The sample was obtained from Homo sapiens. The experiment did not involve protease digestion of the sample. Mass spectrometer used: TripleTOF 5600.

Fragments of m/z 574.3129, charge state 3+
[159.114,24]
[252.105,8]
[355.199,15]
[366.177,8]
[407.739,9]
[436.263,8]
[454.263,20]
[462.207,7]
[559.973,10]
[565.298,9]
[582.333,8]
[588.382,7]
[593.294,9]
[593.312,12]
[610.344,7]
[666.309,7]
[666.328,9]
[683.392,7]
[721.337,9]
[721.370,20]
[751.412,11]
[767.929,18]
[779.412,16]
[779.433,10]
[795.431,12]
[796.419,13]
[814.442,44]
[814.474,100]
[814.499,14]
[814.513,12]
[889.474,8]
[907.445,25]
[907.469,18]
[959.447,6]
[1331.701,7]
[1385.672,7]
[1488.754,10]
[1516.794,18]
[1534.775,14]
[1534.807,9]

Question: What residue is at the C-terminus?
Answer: Leucine or isoleucine (L/I)

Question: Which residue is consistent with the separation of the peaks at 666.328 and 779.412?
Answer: The separation is 113.084, consistent with leucine or isoleucine (L/I) at residue mass 113.084.

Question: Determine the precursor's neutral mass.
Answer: With 1.00728 as the proton mass, (m/z − 1.00728) × 3 = 1719.917 Da.

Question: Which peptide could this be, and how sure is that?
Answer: SVEVHNLQPEKVQTL - confident

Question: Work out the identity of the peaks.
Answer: 159.11: a2 | 355.20: internal PEK | 407.74: y7++ | 582.33: internal PEKVQ | 588.38: y5 | 666.33: b6 | 751.41: a7 | 767.93: y13++ | 779.41: b7 | 795.43: b14++ | 814.47: y7 | 889.47: b8-H2O | 907.47: b8 | 1488.75: b13 | 1516.79: y13-H2O | 1534.81: y13

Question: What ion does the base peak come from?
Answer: Assignment for m/z 814.474: y7, i.e. the last 7 residues (PEKVQTL), charge 1+.